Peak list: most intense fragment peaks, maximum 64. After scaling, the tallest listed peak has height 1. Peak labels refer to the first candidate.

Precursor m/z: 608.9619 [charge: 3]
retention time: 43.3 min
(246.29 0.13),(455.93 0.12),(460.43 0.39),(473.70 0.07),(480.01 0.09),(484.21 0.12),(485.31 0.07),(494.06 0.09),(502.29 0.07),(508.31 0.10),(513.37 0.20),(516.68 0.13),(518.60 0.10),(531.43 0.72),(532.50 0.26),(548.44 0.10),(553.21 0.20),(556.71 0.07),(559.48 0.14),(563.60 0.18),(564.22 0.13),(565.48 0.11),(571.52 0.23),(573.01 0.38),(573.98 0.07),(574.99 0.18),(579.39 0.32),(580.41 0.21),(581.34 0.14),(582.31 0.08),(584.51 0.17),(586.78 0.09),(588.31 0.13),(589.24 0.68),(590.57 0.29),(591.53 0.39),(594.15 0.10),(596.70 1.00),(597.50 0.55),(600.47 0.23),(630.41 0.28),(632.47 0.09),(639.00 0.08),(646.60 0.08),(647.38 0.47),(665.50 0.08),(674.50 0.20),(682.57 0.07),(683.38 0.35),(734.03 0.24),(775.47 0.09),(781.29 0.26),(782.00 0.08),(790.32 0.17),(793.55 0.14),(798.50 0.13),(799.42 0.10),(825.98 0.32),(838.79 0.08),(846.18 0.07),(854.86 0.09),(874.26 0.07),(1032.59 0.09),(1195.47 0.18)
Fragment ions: 246.29 [y2], 460.43 [y4], 513.37 [y5-H2O], 516.68 [b9++], 531.43 [y5], 532.50 [y5 13C], 563.60 [y10++], 589.24 [b10-H2O++], 630.41 [y6], 639.00 [b11-H2O++], 647.38 [y11-H2O++ or b11++], 674.50 [b12-H2O++], 683.38 [b12++], 734.03 [b13++], 775.47 [y7-H2O], 793.55 [y7], 825.98 [b15++], 874.26 [b7], 1032.59 [b9], 1195.47 [b10]
Hits:
- LNGNDWC[+71.0371]GTYVATIAR (highly likely, 85%)
Modified residues: propionamide on C7
Formula: C79H121N23O25S
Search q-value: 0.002
Neutral mass: 1823.864 Da
Order not fixed by the main ion series: L1-W6, G8-T9

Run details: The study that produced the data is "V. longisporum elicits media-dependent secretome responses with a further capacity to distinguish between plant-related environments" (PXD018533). The material is from Verticillium longisporum. The sample: strain: Vl43; material: culture supernatant (exoproteome); medium: simulated xylem medium; time: 4 days in test medium after 4 days pre-culture. Protease used: trypsin. Tandem mass spectra were obtained on LTQ Orbitrap Velos by means of CID fragmentation. Expect fragment mass errors of up to 0.5 m/z.